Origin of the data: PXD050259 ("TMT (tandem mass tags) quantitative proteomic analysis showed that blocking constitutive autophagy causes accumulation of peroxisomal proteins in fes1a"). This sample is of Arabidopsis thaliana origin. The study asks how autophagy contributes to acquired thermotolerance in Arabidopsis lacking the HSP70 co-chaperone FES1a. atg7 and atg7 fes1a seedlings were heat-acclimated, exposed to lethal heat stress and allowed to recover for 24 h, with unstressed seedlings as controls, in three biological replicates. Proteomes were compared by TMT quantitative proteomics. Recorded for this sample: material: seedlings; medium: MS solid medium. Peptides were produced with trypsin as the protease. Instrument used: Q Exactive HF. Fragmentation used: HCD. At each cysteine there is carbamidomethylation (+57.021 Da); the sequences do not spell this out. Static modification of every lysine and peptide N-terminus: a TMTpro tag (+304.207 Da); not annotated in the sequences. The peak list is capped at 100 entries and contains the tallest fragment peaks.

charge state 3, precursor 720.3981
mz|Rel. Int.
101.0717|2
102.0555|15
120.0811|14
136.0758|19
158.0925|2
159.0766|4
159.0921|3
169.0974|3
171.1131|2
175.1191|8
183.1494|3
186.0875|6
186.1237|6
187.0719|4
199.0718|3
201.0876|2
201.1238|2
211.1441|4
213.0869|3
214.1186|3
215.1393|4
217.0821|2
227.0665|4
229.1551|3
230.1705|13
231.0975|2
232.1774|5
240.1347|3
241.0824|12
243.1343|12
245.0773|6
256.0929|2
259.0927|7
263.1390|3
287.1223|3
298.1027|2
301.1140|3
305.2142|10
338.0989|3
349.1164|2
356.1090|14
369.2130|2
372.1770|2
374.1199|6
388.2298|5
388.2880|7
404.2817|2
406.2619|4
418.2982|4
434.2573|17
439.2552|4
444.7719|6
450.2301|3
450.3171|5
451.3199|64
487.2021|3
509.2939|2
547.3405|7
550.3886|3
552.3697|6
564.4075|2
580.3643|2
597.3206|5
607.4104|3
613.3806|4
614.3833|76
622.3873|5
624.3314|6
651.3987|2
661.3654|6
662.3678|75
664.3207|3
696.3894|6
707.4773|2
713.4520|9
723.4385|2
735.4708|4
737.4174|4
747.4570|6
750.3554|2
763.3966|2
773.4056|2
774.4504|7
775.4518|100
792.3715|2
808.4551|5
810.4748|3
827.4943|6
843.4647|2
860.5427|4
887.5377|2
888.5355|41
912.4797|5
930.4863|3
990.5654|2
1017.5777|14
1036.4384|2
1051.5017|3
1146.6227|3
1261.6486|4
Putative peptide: ELDLLEEDANVYK (confident, 99%)
Modified residues: only the fixed ones
Elemental formula: C84[13C]14H157N17[15N]4O32
Calculated monoisotopic mass: 2158.1655 Da
Error: +3.2 ppm
Explained intensity: 72%
Bonds covered: 12 of 12
Order not fixed by the main ion series: none
Annotation: 102.0555 -> imm(E), 136.0758 -> imm(Y), 158.0925 -> internal AN-CO, 159.0766 -> internal DA-CO, 186.0875 -> internal AN, 186.1237 -> internal NV-CO, 187.0719 -> internal DA, 214.1186 -> internal NV, 215.1393 -> internal LE-CO, 217.0821 -> internal ED-CO, 227.0665 -> internal ED-H2O, 231.0975 -> internal EE-CO, 241.0824 -> internal EE-H2O, 243.1343 -> internal LE, 245.0773 -> internal ED, 259.0927 -> internal EE, 263.1390 -> internal VY, 301.1140 -> internal DAN, 305.2142 -> tag ion, 356.1090 -> internal EED-H2O, 372.1770 -> internal LEE, 374.1199 -> internal EED, 406.2619 -> a(1), 434.2573 -> b(1), 451.3199 -> y(1), 487.2021 -> internal LEED, 547.3405 -> b(2), 614.3833 -> y(2), 662.3678 -> b(3), 713.4520 -> y(3), 747.4570 -> a(4), 775.4518 -> b(4), 810.4748 -> y(4)-NH3, 827.4943 -> y(4), 860.5427 -> a(5), 888.5355 -> b(5), 1017.5777 -> b(6), 1146.6227 -> b(7), 1261.6486 -> b(8)